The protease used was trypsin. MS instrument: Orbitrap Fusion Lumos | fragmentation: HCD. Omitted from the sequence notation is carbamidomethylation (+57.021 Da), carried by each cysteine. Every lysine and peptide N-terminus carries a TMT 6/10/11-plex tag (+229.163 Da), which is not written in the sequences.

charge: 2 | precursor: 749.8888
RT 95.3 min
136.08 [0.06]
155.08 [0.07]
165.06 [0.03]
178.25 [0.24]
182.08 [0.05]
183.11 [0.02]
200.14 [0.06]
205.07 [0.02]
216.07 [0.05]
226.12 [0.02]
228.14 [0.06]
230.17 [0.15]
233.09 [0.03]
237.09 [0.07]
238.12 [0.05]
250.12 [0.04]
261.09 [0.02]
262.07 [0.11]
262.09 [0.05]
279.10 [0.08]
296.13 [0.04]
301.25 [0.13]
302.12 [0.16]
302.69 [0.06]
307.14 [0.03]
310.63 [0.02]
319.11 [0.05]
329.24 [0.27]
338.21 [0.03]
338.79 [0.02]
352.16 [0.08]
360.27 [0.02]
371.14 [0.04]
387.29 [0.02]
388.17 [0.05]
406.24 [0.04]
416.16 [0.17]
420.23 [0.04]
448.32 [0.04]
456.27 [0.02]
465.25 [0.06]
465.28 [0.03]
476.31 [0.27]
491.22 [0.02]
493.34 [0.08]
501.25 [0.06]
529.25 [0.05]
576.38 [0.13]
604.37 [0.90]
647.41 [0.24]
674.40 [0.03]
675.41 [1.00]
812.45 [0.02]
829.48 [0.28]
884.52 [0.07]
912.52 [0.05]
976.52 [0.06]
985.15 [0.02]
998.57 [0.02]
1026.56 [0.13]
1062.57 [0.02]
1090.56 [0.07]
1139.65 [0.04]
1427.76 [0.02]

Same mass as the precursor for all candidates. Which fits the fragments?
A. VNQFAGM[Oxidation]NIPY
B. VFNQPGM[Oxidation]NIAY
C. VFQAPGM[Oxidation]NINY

Choice C (VFQAPGM[Oxidation]NINY).

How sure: 98%
Peaks accounted for: [(136.08, "imm Y"), (155.08, "PG internal"), (182.08, "y1"), (200.14, "NI-CO internal"), (205.07, "GM[Oxidation] internal"), (226.12, "APG internal"), (228.14, "NI internal"), (230.17, "tag ion"), (262.09, "M[Oxidation]N internal"), (279.10, "y2-NH3"), (296.13, "y2"), (301.25, "a1"), (302.12, "PGM[Oxidation] internal"), (319.11, "GM[Oxidation]N internal"), (329.24, "b1"), (416.16, "PGM[Oxidation]N internal"), (448.32, "a2"), (476.31, "b2"), (529.25, "PGM[Oxidation]NI internal"), (576.38, "a3"), (604.37, "b3"), (647.41, "a4"), (675.41, "b4"), (812.45, "b6-NH3"), (829.48, "b6"), (912.52, "b7-CH4SO"), (976.52, "b7"), (1026.56, "b8-CH4SO"), (1062.57, "a8"), (1090.56, "b8"), (1139.65, "b9-CH4SO")]